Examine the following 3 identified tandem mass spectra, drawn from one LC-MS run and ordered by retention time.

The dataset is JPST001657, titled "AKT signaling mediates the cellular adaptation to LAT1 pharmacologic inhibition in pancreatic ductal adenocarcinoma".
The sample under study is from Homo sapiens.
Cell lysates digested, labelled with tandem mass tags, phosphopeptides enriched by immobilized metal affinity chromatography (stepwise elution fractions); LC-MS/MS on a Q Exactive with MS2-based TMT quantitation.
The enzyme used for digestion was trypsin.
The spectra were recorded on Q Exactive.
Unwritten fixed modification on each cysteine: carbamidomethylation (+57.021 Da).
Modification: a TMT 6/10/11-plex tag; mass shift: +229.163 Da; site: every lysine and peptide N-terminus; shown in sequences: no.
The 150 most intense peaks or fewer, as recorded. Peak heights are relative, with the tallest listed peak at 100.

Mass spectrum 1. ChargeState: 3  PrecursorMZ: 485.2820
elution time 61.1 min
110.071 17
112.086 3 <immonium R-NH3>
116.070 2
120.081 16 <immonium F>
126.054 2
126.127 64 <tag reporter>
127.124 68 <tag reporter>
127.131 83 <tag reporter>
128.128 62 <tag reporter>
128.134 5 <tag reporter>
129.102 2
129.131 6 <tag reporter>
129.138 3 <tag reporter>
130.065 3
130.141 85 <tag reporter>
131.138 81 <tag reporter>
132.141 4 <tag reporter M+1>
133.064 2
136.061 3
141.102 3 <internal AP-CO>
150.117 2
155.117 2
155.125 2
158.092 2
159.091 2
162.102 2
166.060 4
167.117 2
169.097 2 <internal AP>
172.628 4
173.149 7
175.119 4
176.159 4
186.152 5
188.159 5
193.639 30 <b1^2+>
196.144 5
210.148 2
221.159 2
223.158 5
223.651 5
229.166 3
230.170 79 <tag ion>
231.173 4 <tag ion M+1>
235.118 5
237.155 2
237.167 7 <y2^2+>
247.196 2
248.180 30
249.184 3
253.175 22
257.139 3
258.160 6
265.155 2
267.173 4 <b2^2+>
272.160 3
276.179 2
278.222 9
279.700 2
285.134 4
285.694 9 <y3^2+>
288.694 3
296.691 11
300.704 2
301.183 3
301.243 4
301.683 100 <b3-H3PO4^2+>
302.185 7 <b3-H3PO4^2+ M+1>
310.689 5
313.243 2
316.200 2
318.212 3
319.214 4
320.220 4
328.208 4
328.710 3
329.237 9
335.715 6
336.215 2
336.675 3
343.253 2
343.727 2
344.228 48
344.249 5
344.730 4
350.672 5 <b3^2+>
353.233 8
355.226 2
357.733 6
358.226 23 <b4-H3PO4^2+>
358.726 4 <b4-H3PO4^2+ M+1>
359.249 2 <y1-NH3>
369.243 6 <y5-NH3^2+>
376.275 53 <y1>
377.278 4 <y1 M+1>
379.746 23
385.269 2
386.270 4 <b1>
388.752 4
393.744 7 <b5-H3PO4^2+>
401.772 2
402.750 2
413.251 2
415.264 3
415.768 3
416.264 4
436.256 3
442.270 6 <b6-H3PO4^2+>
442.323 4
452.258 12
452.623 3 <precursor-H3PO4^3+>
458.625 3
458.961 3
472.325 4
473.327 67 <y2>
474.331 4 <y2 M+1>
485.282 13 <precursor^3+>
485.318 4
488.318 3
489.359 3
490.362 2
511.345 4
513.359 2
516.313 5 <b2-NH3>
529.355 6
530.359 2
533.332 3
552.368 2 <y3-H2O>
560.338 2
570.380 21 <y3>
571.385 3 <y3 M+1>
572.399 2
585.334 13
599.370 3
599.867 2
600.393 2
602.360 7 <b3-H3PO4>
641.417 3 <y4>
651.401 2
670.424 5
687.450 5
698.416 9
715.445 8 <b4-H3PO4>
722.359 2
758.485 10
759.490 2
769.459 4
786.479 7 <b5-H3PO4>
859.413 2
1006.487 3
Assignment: RFS[Phospho]LAPPK (confidence 0.99)
Molecular formula: C59[13C]8H111N14[15N]2O17P; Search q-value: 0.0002

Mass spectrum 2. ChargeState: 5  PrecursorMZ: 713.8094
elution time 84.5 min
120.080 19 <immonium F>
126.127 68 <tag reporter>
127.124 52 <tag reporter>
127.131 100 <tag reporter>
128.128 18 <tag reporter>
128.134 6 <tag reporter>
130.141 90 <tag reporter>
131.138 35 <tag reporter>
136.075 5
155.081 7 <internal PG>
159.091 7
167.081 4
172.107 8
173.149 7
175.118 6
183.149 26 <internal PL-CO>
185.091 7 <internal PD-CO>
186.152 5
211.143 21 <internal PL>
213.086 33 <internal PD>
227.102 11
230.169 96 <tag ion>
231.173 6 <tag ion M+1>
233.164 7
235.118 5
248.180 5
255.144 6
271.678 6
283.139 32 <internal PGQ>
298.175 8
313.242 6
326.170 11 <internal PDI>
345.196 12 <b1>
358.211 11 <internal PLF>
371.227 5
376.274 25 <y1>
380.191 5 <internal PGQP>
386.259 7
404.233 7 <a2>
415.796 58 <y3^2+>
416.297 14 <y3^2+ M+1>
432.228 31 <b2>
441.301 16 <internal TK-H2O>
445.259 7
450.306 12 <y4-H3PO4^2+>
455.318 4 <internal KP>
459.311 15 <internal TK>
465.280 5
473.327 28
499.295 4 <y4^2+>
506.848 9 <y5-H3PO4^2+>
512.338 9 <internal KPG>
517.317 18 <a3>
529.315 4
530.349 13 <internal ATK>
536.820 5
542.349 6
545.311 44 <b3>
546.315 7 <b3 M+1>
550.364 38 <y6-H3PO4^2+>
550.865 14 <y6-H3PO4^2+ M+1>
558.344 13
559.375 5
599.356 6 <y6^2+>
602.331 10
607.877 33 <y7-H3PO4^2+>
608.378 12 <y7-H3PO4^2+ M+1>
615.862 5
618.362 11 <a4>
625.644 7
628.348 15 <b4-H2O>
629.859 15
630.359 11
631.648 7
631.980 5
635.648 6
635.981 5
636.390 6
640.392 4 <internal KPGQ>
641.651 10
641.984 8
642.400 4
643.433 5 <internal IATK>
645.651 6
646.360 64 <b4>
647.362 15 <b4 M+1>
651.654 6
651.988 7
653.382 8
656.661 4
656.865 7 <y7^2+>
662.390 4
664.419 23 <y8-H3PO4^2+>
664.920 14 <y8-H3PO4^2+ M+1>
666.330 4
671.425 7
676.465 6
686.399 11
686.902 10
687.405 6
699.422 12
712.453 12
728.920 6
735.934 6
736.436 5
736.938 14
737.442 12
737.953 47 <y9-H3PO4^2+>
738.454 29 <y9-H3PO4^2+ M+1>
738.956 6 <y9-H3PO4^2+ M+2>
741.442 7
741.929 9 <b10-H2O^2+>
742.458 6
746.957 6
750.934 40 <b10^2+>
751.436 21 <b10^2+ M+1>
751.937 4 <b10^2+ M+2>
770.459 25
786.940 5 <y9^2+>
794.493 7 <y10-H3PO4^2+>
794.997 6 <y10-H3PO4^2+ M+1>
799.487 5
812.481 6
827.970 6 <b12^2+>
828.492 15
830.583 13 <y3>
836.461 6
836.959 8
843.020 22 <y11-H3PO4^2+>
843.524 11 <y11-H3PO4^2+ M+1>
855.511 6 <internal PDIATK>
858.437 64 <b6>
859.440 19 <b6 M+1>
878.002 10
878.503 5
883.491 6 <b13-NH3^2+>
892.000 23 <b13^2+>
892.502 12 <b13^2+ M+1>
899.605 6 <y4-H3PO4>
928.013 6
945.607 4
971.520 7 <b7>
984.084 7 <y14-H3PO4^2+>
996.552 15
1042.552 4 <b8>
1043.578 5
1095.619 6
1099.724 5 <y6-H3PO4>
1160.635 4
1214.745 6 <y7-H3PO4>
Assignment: DSITPDIATKPGQPLFLDSIS[Phospho]PKK (confidence 0.98)
Molecular formula: C148[13C]16H271N32[15N]4O48P

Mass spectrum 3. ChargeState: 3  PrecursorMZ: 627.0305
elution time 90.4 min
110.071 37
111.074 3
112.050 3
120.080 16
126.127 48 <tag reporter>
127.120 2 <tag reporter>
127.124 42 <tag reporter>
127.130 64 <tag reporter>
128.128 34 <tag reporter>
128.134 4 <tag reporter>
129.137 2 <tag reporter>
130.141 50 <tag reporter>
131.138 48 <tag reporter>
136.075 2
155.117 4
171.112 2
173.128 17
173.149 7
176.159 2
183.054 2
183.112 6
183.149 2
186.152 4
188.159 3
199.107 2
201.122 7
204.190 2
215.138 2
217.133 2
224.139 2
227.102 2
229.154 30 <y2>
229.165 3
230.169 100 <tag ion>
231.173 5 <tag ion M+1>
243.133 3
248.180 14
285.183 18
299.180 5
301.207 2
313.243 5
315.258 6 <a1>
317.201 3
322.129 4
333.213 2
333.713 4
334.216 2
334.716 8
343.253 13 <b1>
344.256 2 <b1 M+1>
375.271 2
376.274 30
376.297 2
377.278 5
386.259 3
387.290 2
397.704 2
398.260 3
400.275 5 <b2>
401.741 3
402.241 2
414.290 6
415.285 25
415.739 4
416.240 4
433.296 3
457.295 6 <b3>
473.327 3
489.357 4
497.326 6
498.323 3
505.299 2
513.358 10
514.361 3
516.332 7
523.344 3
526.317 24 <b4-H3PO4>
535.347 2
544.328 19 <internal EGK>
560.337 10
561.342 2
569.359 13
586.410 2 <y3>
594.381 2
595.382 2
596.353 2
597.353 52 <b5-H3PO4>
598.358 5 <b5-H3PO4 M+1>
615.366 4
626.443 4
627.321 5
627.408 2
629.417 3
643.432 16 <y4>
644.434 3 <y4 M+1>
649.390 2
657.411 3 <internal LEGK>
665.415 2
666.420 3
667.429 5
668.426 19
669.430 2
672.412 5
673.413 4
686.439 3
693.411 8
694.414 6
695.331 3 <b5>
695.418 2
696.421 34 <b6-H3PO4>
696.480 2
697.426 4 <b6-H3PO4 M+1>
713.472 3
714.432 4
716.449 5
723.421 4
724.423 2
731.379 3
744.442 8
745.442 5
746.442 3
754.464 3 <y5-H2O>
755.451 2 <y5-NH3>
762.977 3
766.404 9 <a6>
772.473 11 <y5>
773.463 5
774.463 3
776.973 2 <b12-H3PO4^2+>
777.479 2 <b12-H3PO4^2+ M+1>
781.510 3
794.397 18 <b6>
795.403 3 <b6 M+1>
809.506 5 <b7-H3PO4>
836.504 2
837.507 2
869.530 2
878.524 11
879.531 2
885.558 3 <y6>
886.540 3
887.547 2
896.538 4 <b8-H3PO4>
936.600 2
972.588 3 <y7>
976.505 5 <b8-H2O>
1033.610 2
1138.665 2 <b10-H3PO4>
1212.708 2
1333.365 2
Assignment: LGGS[Phospho]AVISLEGKPL (confidence 0.99)
Molecular formula: C76[13C]8H146N17[15N]2O26P; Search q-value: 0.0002